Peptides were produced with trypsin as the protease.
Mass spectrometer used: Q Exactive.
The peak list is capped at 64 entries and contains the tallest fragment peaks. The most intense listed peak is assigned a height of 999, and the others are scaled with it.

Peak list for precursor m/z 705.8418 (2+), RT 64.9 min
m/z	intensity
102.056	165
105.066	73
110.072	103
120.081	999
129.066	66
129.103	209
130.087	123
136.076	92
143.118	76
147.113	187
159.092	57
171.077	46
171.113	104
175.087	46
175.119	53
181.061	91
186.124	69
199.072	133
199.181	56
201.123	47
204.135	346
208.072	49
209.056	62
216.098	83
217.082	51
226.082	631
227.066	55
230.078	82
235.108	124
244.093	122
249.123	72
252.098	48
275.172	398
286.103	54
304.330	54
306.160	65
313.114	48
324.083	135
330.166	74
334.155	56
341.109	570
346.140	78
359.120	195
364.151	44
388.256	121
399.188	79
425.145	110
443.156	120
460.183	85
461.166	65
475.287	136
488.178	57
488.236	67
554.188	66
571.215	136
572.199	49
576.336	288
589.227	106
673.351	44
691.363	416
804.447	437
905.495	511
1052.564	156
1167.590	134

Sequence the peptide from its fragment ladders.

With m/z 705.8418 and charge 2+, the precursor has a neutral mass of 1409.669 Da.

y series, read from the C-terminus, starting from water plus a proton (19.018):
y1 147.113: +128.095 = K
y2 204.135: +57.022 = G
y3 275.172: +71.037 = A
y4 388.256: +113.084 = L/I
y5 475.287: +87.031 = S
y6 576.336: +101.049 = T
y7 691.363: +115.027 = D
y8 804.447: +113.084 = L/I
y9 905.495: +101.048 = T
y10 1052.564: +147.069 = F
y11 1167.590: +115.026 = D
From the last y ion up to MH+: 243.09 = maybe D + Q, or E + N, or G + W; order not shown

Reading from the N-terminal end, the b series starts at a proton (1.007):
b2 244.093: +243.086 = maybe D + Q, or E + N, or G + W; order not shown
b3 359.120: +115.027 = D

The steps fix <gap 243.086>DFTLDTSLAGK, where a mass stands for residues that they leave open. L is written for L/I.

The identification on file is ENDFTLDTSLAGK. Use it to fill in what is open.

243.086 = EN (calculated 243.086)
Peptide mass: 1409.667 Da (calculated).

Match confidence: near certain
Peak assignments:
147.113 y1
204.135 y2
275.172 y3
388.256 y4
475.287 y5
576.336 y6
691.363 y7
804.447 y8
905.495 y9
1052.564 y10
1167.590 y11
244.093 b2
359.120 b3
129.103 y1-H2O
130.087 y1-NH3
186.124 y2-H2O
673.351 y7-H2O
226.082 b2-H2O
227.066 b2-NH3
341.109 b3-H2O
488.178 b4-H2O
589.227 b5-H2O
102.056 a1
216.098 a2
129.066 AG internal
199.072 DT-H2O internal
201.123 SL internal
217.082 DT internal
230.078 ND internal
249.123 FT internal
330.166 TLD internal
346.140 DFT-H2O internal
364.151 DFT internal
120.081 immonium F